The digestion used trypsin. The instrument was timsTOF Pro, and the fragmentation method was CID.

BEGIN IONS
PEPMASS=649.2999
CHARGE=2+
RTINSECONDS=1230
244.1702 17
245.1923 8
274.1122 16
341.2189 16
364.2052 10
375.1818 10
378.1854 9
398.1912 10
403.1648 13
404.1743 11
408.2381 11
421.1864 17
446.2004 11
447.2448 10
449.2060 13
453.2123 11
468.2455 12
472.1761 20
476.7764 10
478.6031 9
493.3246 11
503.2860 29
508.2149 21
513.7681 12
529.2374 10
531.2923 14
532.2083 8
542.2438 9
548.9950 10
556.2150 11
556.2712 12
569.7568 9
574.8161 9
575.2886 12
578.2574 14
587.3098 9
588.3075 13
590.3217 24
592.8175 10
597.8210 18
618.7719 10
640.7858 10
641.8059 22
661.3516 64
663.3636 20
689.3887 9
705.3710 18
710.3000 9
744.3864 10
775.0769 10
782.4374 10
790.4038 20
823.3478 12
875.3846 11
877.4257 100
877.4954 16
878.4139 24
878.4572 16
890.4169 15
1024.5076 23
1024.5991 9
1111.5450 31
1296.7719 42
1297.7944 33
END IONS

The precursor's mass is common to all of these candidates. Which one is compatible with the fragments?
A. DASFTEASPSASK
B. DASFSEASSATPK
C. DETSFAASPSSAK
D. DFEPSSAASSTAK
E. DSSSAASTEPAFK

B (DASFSEASSATPK).

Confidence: high
Marked peaks:
y(2) 244.1702
y(5) 503.2860
y(6) 590.3217
y(7) 661.3516
y(8) 790.4038
y(9) 877.4257
y(10) 1024.5076
y(11) 1111.5450
y(11)²⁺ 556.2712
b(5) 508.2149
b(4)-H2O 403.1648
p-NH3²⁺ 640.7858